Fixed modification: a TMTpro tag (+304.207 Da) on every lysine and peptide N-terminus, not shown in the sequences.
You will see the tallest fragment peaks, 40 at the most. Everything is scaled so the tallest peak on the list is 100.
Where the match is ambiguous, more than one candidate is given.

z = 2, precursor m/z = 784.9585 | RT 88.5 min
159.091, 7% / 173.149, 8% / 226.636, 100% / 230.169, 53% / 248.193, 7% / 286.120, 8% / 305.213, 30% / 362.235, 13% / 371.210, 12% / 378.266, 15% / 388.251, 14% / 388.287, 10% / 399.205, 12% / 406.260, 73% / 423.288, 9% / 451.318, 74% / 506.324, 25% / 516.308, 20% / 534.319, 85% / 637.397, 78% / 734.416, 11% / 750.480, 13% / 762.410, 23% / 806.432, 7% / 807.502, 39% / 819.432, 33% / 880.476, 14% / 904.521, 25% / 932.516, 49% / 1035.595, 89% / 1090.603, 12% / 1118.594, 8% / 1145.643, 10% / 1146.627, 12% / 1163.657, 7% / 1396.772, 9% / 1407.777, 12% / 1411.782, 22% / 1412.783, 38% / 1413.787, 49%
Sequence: TQPMGLWK [near certain]
Theoretical neutral mass: 1567.9042 Da | Error: -1.1 ppm | Share of listed intensity explained: 66% | Backbone bonds with an ion: 6 of 7 | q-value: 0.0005 | Protein match: Alpha-methylacyl-CoA racemase (Amacr, O09174) | Residues: 197-204 | Neutral mass: 1567.902 Da | Residues whose order the peaks leave open: P3-M4
Peak assignments: 159.091 immonium W | 286.120 internal PMG | 305.213 cleaved tag | 378.266 a1 | 399.205 internal PMGL | 406.260 b1 | 451.318 y1 | 506.324 a2 | 516.308 b2-H2O | 534.319 b2 | 637.397 y2 | 734.416 a4 | 750.480 y3 | 762.410 b4 | 807.502 y4 | 819.432 b5 | 904.521 a6 | 932.516 b6 | 1035.595 y6 | 1090.603 a7 | 1118.594 b7 | 1146.627 y7-NH3 | 1163.657 y7

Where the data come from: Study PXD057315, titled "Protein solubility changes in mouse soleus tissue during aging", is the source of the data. The material is from Mus musculus. Sample details: run type: fraction series; material: soleus muscle; fraction: 30. The peptides come from proteins digested with trypsin. The instrument was Orbitrap Exploris 480, and the fragmentation method was HCD.